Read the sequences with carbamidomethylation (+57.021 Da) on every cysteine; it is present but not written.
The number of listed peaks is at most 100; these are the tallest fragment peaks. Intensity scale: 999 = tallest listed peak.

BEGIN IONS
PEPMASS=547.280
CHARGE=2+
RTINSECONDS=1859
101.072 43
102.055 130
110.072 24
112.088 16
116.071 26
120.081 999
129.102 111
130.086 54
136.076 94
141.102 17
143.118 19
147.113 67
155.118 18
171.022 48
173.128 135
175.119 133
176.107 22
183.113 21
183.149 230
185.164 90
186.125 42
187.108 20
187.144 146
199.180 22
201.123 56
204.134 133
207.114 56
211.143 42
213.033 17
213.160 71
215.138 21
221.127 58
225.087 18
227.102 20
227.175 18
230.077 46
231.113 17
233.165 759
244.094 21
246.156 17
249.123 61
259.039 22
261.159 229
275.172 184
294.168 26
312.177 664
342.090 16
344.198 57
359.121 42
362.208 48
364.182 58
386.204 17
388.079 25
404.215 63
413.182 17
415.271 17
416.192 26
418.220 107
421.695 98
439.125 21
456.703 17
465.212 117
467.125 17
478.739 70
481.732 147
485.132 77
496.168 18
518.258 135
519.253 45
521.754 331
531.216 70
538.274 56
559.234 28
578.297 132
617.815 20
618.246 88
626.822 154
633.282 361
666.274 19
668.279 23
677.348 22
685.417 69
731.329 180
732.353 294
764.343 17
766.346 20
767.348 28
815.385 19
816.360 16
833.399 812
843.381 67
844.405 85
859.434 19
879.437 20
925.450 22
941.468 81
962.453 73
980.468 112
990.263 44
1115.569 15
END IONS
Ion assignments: 120.081 is immonium F | 833.399 is y8 | 233.165 is a2 | 633.282 is y6 | 732.353 is y7 | 261.159 is b2 | 275.172 is y3 | 481.732 is y9-H2O²⁺ | 518.258 is y5 | 173.128 is int TV-CO | 204.134 is y2 | 102.055 is immonium E | 980.468 is y9 | 129.102 is y1-H2O | 962.453 is y9-H2O | 147.113 is y1 | 404.215 is y4 | 249.123 is int FT | 221.127 is int FT-CO | 344.198 is b3-H2O | 538.274 is precursor-H2O²⁺ | 201.123 is int TV | 130.086 is y1-NH3 | 362.208 is b3 | 230.077 is int DN | 186.125 is y2-H2O | 359.121 is int DNE | 244.094 is int NE | 183.113 is int TV-H2O | 187.108 is y2-NH3 | 815.385 is y8-H2O | 386.204 is y4-H2O | 231.113 is int FT-H2O
Proposed peptide: LFTVDNEAGK (prob. 99%)
Modified residues: none | Calculated mass: 1092.5451 Da | Intensity explained: 56% | From protein: Alanine--tRNA ligase, cytoplasmic (AARS1, P49588) | Species: Homo sapiens | Measured neutral mass: 1092.545 Da

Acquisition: Sample origin: Homo sapiens. The sample: method: Q Exactive, LC-MS/MS. The experiment used HCD for fragmentation.